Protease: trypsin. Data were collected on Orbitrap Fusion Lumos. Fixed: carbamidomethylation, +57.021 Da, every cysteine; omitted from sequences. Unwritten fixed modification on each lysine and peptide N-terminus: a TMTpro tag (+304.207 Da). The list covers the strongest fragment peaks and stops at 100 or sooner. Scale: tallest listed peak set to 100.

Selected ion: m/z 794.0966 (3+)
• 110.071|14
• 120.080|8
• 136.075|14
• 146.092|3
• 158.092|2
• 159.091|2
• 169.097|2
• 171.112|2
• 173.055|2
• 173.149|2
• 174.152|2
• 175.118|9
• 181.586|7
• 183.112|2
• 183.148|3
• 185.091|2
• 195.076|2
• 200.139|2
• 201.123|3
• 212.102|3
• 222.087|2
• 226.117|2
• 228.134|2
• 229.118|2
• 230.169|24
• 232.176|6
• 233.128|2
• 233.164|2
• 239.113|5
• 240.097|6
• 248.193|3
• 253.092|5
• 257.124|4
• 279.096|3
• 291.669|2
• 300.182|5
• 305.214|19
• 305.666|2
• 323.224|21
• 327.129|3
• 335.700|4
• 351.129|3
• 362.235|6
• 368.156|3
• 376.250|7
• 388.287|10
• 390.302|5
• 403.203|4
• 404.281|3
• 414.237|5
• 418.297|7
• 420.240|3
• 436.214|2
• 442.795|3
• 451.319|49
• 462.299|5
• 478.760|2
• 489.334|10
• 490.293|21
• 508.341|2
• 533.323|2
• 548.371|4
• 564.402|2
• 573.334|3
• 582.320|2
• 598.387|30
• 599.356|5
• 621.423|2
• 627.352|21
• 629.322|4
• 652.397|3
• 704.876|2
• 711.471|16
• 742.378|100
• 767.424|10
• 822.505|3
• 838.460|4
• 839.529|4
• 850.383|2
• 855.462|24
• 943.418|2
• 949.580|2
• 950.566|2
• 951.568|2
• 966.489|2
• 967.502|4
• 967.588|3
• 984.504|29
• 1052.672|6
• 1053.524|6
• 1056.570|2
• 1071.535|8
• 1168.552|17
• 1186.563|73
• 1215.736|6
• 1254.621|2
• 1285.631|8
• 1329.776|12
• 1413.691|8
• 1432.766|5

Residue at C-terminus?
Lysine, i.e. K.

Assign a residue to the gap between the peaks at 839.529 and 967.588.
That is a gap of 128.059, so it matches glutamine (Q) (residue mass 128.059).

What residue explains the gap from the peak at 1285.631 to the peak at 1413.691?
A gap of 128.060 fits glutamine (Q), residue mass 128.059.

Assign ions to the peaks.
[(110.071, "imm H"), (120.080, "imm F"), (200.139, "internal VQ-CO"), (201.123, "internal DL-CO"), (228.134, "internal VQ"), (229.118, "internal DL"), (253.092, "internal HD"), (257.124, "internal QQ"), (305.214, "intact tag"), (305.666, "b3-NH3^2+"), (362.235, "b1"), (451.319, "y1"), (462.299, "a2"), (490.293, "b2"), (598.387, "y2"), (599.356, "a3"), (627.352, "b3"), (711.471, "y3"), (742.378, "b4"), (822.505, "y4-NH3"), (839.529, "y4"), (855.462, "b5"), (950.566, "y5-NH3"), (951.568, "y5-NH3 13C"), (966.489, "b6-H2O"), (967.588, "y5"), (984.504, "b6"), (1053.524, "b7-H2O"), (1071.535, "b7"), (1168.552, "b8-H2O"), (1186.563, "b8"), (1285.631, "b9"), (1413.691, "b10")]

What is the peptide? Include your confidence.
GQHDLESDVQQQLFK, secure, 99%

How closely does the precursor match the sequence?
Expected m/z 794.0966; deviation 0.0 ppm.